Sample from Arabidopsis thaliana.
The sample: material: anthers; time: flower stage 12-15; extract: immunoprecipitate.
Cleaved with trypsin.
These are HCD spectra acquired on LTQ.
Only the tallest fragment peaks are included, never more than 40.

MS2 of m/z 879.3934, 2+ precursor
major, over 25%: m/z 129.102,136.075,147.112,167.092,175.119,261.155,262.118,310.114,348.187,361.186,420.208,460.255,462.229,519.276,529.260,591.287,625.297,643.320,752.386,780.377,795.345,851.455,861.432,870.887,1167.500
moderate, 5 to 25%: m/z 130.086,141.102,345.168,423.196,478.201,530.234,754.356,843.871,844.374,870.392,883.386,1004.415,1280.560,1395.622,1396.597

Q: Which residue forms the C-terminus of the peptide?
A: K (lysine).

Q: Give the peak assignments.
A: y1 +K (147.112); y2 +N (261.155); y3 +S (348.187); y4 +N (462.229); y5 +Y (625.297); y8 +ESY (1004.415); y9 +Y (1167.500); y10 +L (1280.560); y11 +D (1395.622); y12++ +H(+57.02) (795.345); y13++ +P (843.871); b4 (478.201); b5 +L (591.287); b6 +Y (754.356); b7 +E (883.386); y1-H2O (129.102); y1-NH3 (130.086); b3-H2O (345.168); a2 (141.102); precursor-H2O++ (870.392); precursor-NH3++ (870.887); internal-H(+57.02)D (310.114); internal-H(+57.02)DL (423.196); imm(Y) (136.075); y13++ isotope (844.374)

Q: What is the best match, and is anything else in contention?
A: APH(+57.02)DLYESYYNSNK
Estimated confidence: strong

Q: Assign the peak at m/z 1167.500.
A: You are looking at y9 at m/z 1167.500, which corresponds to the last 9 residues (YESYYNSNK), charge 1+.

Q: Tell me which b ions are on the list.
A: b4, b5, b6 and b7.